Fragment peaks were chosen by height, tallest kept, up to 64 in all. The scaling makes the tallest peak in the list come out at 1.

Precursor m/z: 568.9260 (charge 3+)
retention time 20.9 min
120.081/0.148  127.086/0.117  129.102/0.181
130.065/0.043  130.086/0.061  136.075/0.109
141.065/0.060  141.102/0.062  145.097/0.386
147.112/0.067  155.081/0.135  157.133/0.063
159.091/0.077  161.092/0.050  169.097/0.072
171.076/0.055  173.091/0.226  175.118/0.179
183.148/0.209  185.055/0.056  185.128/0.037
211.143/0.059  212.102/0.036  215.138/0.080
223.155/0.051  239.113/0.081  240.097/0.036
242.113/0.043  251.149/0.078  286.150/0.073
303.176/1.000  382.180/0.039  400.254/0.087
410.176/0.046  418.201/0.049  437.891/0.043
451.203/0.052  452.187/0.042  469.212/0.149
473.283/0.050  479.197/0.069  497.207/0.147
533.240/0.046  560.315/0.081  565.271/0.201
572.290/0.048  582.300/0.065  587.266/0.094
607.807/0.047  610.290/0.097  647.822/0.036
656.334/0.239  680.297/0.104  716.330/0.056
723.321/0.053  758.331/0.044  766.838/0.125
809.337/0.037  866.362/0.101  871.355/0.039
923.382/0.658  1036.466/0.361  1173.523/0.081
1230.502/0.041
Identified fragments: 175.118 is y1 +R | 303.176 is y2 +Q | 418.201 is y3 +D | 565.271 is y4 +F | 680.297 is y5 +D | 809.337 is y6 +E | 866.362 is y7 +G | 923.382 is y8 +G | 1036.466 is y9 +L | 1173.523 is y10 +H | 587.266 is y10++ | 723.321 is y13++ +GNT | 766.838 is y14++ +S | 173.091 is b2 +AT | 286.150 is y2-NH3 | 758.331 is y14-NH3++ | 155.081 is b2-H2O | 242.113 is b3-H2O | 145.097 is a2 | 223.155 is internal-HL-CO | 239.113 is internal-TH | 251.149 is internal-HL | 410.176 is internal-GNTH | 120.081 is imm(F)
Candidate sequences: {"ATSGNTHLGGEDFDQR": 0.99}
Modified residues: none; Molecular formula: C69H105N23O28; Error: +3.7 ppm; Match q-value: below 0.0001; Organism: Phaeodactylum tricornutum; Order not shown by the fragments: A1-T2, G4-T6

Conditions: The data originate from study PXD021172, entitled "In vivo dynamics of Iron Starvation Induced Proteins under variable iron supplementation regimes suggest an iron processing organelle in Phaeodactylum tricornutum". Sampled organism(s): Phaeodactylum tricornutum. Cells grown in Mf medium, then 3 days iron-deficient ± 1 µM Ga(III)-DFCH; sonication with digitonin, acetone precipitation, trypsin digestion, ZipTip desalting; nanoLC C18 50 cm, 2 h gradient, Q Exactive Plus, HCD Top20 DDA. Peptides were produced with trypsin as the protease. Analysis was carried out on Q Exactive Plus.